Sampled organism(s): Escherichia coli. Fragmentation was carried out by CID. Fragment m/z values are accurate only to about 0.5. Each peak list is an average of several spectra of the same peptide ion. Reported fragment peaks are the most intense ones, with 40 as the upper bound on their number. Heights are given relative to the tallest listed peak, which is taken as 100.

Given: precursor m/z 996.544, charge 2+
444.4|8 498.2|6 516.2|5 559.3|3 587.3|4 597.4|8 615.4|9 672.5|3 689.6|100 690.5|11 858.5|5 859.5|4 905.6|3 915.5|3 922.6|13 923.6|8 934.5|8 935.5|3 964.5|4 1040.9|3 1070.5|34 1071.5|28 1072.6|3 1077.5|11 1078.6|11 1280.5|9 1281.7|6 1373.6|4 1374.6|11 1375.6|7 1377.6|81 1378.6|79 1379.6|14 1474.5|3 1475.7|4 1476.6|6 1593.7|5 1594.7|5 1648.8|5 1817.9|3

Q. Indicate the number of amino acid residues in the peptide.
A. Peptide length = 18 residues.

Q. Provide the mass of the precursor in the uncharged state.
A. 1991.073 Da, i.e. (m/z − 1.00728) × 2.

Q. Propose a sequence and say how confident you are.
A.
1. LWVSEPPLPDSVIDVGLR - 99%

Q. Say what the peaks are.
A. {"689.6": "y13^2", "1377.6": "y13", "1378.6": "y13 13C", "1070.5": "y10", "1071.5": "y10 13C", "922.6": "b8", "1280.5": "y12", "615.4": "b5", "444.4": "y4", "597.4": "b5-18", "923.6": "b8 13C", "1281.7": "y12 13C", "1594.7": "y15 13C", "1593.7": "y15", "858.5": "y8", "587.3": "a5", "859.5": "y8 13C", "1817.9": "b17", "672.5": "y6", "559.3": "y5"}

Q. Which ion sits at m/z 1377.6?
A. m/z 1377.6 is identified as y13, representing the last 13 residues (PPLPDSVIDVGLR), charge 1+.